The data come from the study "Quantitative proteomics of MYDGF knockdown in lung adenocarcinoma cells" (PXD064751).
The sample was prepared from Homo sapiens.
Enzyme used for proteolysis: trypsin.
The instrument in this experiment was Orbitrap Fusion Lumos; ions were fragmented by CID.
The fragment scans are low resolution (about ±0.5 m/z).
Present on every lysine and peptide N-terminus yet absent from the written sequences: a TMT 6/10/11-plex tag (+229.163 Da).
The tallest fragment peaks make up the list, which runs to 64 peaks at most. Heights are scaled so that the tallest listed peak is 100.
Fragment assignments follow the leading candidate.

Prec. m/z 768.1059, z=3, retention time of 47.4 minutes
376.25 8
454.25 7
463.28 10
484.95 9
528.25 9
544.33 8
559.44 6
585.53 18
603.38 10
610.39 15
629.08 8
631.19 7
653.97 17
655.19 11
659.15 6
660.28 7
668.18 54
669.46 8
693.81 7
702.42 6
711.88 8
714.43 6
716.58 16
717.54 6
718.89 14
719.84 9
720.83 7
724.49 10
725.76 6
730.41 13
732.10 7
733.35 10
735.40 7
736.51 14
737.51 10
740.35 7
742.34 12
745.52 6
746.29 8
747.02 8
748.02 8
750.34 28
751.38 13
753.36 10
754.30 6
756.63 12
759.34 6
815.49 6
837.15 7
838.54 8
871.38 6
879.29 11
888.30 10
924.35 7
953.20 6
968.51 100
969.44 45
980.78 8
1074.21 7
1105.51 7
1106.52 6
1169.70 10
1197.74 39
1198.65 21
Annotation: y4 at 528.25; y6 +LT at 742.34; y7 +E at 871.38; y8 +P at 968.51; y8 2+ at 484.95; y9 +H at 1105.51; y16 2+ at 980.78; b3 +LIF at 603.38; b5 +IV at 815.49; b8 +D[Dehydrated]VW at 1197.74; b9 2+ +H at 668.18; b13 2+ at 888.30; y6-H2O at 724.49; y9-H2O 2+ at 544.33; y12-H2O 2+ at 735.40; b10 2+ or b4 at 716.58; y8 isotope at 969.44; y9 isotope at 1106.52; b8 isotope at 1198.65
Ranked matches:
1) LIFIVD[Dehydrated]VWHPELTPQQR (0.85)
Mods: dehydration on D6
Calculated monoisotopic mass: 2301.2837 Da
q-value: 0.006
Measured neutral mass: 2301.296 Da
Order not shown by the fragments: I2-F3, I4-V5, D6-W8, L12-T13, P14-R17